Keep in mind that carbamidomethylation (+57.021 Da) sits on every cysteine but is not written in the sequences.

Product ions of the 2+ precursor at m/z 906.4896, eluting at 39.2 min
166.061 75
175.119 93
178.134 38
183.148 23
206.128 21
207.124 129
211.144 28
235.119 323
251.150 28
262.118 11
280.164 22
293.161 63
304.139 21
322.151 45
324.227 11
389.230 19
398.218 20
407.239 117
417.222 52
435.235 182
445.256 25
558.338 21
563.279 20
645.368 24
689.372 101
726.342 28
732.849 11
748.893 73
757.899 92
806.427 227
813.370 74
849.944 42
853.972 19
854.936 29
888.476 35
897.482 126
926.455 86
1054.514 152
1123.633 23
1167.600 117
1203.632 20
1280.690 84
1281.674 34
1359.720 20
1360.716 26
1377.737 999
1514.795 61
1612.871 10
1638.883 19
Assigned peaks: 175.119 y1 | 183.148 internal PL-CO | 207.124 internal PH-CO | 211.144 internal PL | 235.119 internal PH | 280.164 b3-H2O | 304.139 internal SPH-H2O | 322.151 internal SPH | 324.227 internal PLL | 407.239 a4 | 417.222 b4-H2O | 435.235 b4 | 445.256 internal PHPL | 558.338 internal PHPLL | 563.279 y5 | 645.368 b6 | 689.372 y12^2 | 726.342 y6 | 748.893 y13-H2O^2 | 757.899 y13^2 | 806.427 y14^2 | 813.370 y7 | 849.944 y15^2 | 897.482 p-H2O^2 | 926.455 y8 | 1054.514 y9 | 1167.600 y10 | 1280.690 y11 | 1359.720 y12-H2O | 1360.716 y12-NH3 | 1377.737 y12 | 1514.795 y13
Best candidate: LSPHPLLQLSYTATDR
Match confidence: confident
Modified residues: none
Monoisotopic mass: 1810.9577 Da
Mass error: +3.8 ppm
Intensity explained: 88%
Cleavages seen: 12 of 15
Protein: Fatty acid synthase (FASN, P49327)
Organism: Homo sapiens

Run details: The sample analysed here came from Homo sapiens. Conditions of this sample: run type: fraction series; strain: Hep3B; material: cells; health: hepatocellular carcinoma; method: Q Exactive, data-dependent LC-MS/MS; fraction: fraction 18. The method of fragmentation was HCD.